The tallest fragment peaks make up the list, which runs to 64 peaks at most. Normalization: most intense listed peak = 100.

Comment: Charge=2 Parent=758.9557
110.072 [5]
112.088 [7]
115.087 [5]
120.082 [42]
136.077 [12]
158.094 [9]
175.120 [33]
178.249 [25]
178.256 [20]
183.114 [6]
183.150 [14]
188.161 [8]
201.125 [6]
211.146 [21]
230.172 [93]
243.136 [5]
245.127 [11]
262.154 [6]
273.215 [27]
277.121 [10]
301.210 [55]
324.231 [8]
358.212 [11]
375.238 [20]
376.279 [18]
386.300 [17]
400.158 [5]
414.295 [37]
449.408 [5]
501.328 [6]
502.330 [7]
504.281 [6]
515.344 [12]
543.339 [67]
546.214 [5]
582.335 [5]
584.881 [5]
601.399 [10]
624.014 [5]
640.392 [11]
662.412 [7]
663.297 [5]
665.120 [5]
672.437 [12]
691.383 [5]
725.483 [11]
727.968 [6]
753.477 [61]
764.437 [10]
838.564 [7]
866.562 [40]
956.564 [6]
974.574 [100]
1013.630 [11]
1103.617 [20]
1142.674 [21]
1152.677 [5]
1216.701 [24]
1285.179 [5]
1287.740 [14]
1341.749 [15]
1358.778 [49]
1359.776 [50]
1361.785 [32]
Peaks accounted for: 175.120 [y1] | 262.154 [y2] | 375.238 [y3] | 504.281 [y4] | 764.437 [y6] | 974.574 [y8] | 1103.617 [y9] | 1216.701 [y10] | 301.210 [b1] | 414.295 [b2] | 543.339 [b3] | 640.392 [b4] | 753.477 [b5] | 866.562 [b6] | 1013.630 [b7] | 1142.674 [b8] | 158.094 [y1-NH3] | 245.127 [y2-NH3] | 358.212 [y3-NH3] | 956.564 [y8-H2O] | 273.215 [a1] | 386.300 [a2] | 515.344 [a3] | 725.483 [a5] | 838.564 [a6] | 183.114 [LS-H2O internal] | 183.150 [PL-CO internal] | 201.125 [LS internal] | 211.146 [PL internal] | 243.136 [LE internal] | 277.121 [FE internal] | 324.231 [PLI internal] | 112.088 [imm. R-NH3] | 120.082 [imm. F] | 230.172 [tag ion]
Assignment: [TMT6plex]-ALEPLIFELSR
Confidence: confident
Calculated monoisotopic mass: 1515.8864 Da | Error: +6.9 ppm | Backbone bonds with an ion: 10 of 10 | Source protein: Probable glycine dehydrogenase (decarboxylating) subunit 2 (gcvPB, B8FT30) | Position in protein: 3-13 | Order taken from the database: none

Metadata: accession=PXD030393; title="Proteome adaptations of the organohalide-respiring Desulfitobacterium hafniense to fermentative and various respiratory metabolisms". The material is from Desulfitobacterium hafniense DCB-2. The sample: strain: DCB-2; material: cells; extract: OFF-Gel peptide fraction; fraction: 01. Protein digestion was performed with trypsin. MS2 spectra: HCD, acquired on Orbitrap Fusion Lumos.